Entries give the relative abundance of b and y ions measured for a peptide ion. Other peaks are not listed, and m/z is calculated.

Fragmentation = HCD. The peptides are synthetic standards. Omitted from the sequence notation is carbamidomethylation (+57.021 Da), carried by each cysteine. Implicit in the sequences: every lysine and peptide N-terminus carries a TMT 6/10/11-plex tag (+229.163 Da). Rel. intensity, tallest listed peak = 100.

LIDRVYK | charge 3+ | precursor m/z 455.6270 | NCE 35
270.173	5	y2²⁺
343.254	37	b1
364.237	42	b4²⁺
376.276	69	y1
397.758	100	y4²⁺
413.771	4	b5²⁺
495.303	9	b6²⁺
511.813	18	y6²⁺
539.339	99	y2
571.365	66	b3
638.407	39	y3
989.598	1	b6

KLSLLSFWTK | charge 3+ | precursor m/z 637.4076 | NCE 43
294.218	17	b1²⁺
350.760	20	b2²⁺
376.276	55	y1
394.276	100	b3²⁺
450.818	52	b4²⁺
477.323	62	y2
507.360	34	b5²⁺
550.876	26	b6²⁺
587.428	17	b1
624.410	4	b7²⁺
663.403	35	y3
700.512	8	b2
787.544	19	b3
810.471	13	y4
897.503	19	y5
900.628	15	b4
1010.587	6	y6
1013.712	10	b5
1100.744	8	b6
1123.671	2	y7
1210.703	2	y8
1247.813	1	b7
1323.787	1	y9

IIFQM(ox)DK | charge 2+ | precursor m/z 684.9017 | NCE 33
343.254	100	b1
376.276	93	y1
383.702	1	y4²⁺
456.338	62	b2
457.236	1	y5²⁺
491.303	14	y2
603.407	24	b3
638.338	6	y3
731.465	15	b4
766.397	7	y4
878.501	1	b5
913.465	13	y5
993.528	8	b6
1026.549	11	y6

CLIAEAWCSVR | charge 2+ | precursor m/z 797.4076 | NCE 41
175.119	65	y1
274.187	12	y2
361.219	14	y3
390.201	100	b1
503.285	61	b2
521.250	10	y4
616.369	57	b3
687.406	38	b4
707.329	9	y5
778.366	38	y6
816.449	65	b5
887.486	52	b6
907.409	10	y7
978.446	25	y8
1073.565	6	b7
1091.530	18	y9
1204.614	15	y10
1419.696	5	b10

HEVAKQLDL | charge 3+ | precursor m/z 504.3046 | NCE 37
132.102	8	y1
184.118	6	b1²⁺
247.129	14	y2
248.639	28	b2²⁺
298.174	30	b3²⁺
333.692	12	b4²⁺
367.229	41	b1
496.272	58	b2
512.321	100	b5²⁺
576.351	49	b6²⁺
595.340	13	b3
632.893	6	b7²⁺
666.377	6	b4
690.406	20	b8²⁺
845.529	4	y5
916.567	6	y6

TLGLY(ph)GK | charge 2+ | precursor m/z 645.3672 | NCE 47
331.218	100	b1
376.276	26	y1
433.297	48	y2
444.302	34	b2
501.323	63	b3
614.407	28	b4
676.327	16	y3
789.411	5	y4
846.432	14	y5
857.437	3	b5
914.459	2	b6
959.516	5	y6

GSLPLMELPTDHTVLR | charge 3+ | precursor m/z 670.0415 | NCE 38
175.119	21	y1
287.192	3	b1
288.203	5	y2
313.193	4	y5²⁺
370.706	3	y6²⁺
374.224	9	b2
387.271	3	y3
421.230	5	y7²⁺
469.756	33	y8²⁺
487.308	75	b3
488.319	21	y4
526.298	4	y9²⁺
584.361	5	b4
625.378	45	y5
656.340	5	y11²⁺
697.445	100	b5
740.405	11	y6
828.485	25	b6
841.453	13	y7
938.505	73	y8
957.528	37	b7
1051.589	7	y9
1070.612	5	b8
1180.632	6	y10
1311.673	3	y11

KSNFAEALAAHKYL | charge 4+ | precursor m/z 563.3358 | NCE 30
295.165	6	y2
337.734	2	b2²⁺
394.755	5	b3²⁺
395.245	54	y4²⁺
430.763	22	y5²⁺
466.282	11	y6²⁺
468.289	4	b4²⁺
503.808	9	b5²⁺
522.824	4	y7²⁺
533.640	39	b11³⁺
558.342	7	y8²⁺
568.329	50	b6²⁺
603.848	100	b7²⁺
652.423	58	y3
652.726	6	b12³⁺
658.382	6	y10²⁺
660.390	79	b8²⁺
695.908	90	b9²⁺
731.427	77	b10²⁺
731.916	57	y11²⁺
789.482	32	y4
860.519	11	y5
931.556	5	y6

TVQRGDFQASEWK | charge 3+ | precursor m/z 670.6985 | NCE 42
281.681	1	y2²⁺
331.218	32	b1
357.727	10	b4²⁺
376.276	85	y1
386.237	5	b5²⁺
430.286	44	b2
443.751	100	b6²⁺
517.285	8	b7²⁺
558.345	33	b3
562.355	67	y2
581.314	25	b8²⁺
616.833	11	b9²⁺
620.314	1	y8²⁺
660.349	14	b10²⁺
691.398	17	y3
714.446	2	b4
724.870	14	b11²⁺
726.875	1	y10²⁺
771.467	2	b5
778.430	32	y4
790.905	2	y11²⁺
840.439	2	y12²⁺
849.467	22	y5
886.494	16	b6
977.525	4	y6
1033.563	2	b7
1124.594	7	y7
1161.621	2	b8
1232.658	1	b9
1296.642	4	y9
1448.733	4	b11

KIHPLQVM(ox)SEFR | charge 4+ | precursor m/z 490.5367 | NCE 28
175.119	4	y1
279.862	4	b3³⁺
312.213	6	b4³⁺
322.187	11	y2
343.152	3	y5²⁺
349.908	10	b5³⁺
350.760	5	b2²⁺
392.594	52	b6³⁺
392.687	4	y6²⁺
419.289	100	b3²⁺
425.616	10	b7³⁺
451.230	3	y3
456.716	2	y7²⁺
467.816	5	b4²⁺
474.628	6	b8³⁺
524.358	36	b5²⁺
538.262	15	y4
561.784	8	y9²⁺
588.387	22	b6²⁺
637.921	5	b7²⁺
685.297	11	y5
784.366	8	y6
912.424	6	y7

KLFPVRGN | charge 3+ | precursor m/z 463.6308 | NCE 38
133.061	8	y1
190.082	4	y2
294.218	29	b1²⁺
345.190	2	y6²⁺
346.183	1	y3
350.760	41	b2²⁺
424.294	100	b3²⁺
445.252	2	y4
472.820	9	b4²⁺
522.354	24	b5²⁺
542.305	26	y5
587.428	3	b1
689.373	7	y6
700.512	1	b2
802.457	8	y7
847.581	3	b3

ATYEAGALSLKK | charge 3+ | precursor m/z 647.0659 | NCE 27
301.207	72	b1
367.270	26	y2²⁺
376.276	62	y1
402.255	42	b2
423.812	29	y3²⁺
467.328	71	y4²⁺
523.871	36	y5²⁺
565.318	12	b3
587.900	26	y7²⁺
623.418	100	y8²⁺
687.940	48	y9²⁺
694.361	46	b4
733.534	20	y2
765.398	14	b5
769.471	57	y10²⁺
782.461	48	b11²⁺
819.995	56	y11²⁺
822.419	22	b6
933.650	30	y4
1006.541	21	b8

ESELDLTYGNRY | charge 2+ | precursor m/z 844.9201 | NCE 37
182.081	3	y1
338.182	3	y2
359.213	20	b1
446.245	8	b2
509.247	9	y4
575.287	27	b3
672.310	7	y5
688.371	17	b4
773.358	9	y6
803.398	100	b5
886.442	65	y7
916.482	20	b6
1001.469	9	y8
1017.530	19	b7
1114.553	12	y9
1237.615	10	b9
1243.595	5	y10
1330.627	18	y11
1351.658	8	b10